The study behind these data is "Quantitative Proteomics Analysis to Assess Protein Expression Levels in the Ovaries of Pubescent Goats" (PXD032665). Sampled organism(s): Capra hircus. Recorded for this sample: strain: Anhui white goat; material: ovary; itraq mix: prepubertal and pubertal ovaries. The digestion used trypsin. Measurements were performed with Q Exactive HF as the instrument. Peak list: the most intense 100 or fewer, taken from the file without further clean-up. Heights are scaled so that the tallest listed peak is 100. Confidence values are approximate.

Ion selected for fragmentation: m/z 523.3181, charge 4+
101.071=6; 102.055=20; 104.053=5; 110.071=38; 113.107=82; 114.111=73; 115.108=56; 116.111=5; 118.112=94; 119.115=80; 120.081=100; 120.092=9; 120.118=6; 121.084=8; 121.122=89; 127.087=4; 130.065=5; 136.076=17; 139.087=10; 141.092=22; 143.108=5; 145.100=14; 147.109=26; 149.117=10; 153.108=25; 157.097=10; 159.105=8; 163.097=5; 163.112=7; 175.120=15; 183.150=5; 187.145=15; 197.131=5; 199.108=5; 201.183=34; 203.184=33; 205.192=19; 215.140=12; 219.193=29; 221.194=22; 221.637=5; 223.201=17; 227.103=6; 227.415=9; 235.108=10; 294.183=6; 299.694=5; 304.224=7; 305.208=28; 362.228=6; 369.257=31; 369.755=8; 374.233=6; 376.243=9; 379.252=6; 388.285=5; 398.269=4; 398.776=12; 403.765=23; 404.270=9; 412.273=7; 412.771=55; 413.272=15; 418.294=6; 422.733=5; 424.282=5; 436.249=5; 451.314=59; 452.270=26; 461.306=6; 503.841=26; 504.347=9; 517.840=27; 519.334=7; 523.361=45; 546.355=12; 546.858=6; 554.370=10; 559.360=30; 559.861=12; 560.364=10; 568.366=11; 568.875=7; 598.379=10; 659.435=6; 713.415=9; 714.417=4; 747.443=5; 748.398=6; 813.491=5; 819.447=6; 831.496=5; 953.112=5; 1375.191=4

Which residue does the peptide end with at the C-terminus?
It is lysine (K).

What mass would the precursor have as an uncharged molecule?
Applying (m/z − 1.00728) × 4 yields 2089.243 Da.

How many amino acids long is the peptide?
Number of residues: 10.

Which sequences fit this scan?
[+304.2054]-K[+304.2054]SPLTLEDFK[+304.2054]
Probability: 99%

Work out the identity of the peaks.
y1 = 451.314 | y2 = 598.379 | y2++ = 299.694 | y3 = 713.415 | b1++ = 369.257 | b2++ = 412.771 | b3++ = 461.306 | b4++ = 517.840 | b5++ = 568.366 | b2-H2O++ = 403.765 | b5-H2O++ = 559.360 | imm E = 102.055 | intact tag = 305.208 | tag reporter = 113.107 | tag reporter = 114.111 | tag reporter = 115.108 | tag reporter = 116.111 | tag reporter = 118.112 | tag reporter = 119.115 | tag reporter = 120.118 | tag reporter = 121.122 | b1++ iso1 = 369.755 | b2-H2O++ iso1 = 404.270 | b2++ iso1 = 413.272 | b5-H2O++ iso1 = 559.861 | b5-H2O++ iso2 = 560.364 | y3 iso1 = 714.417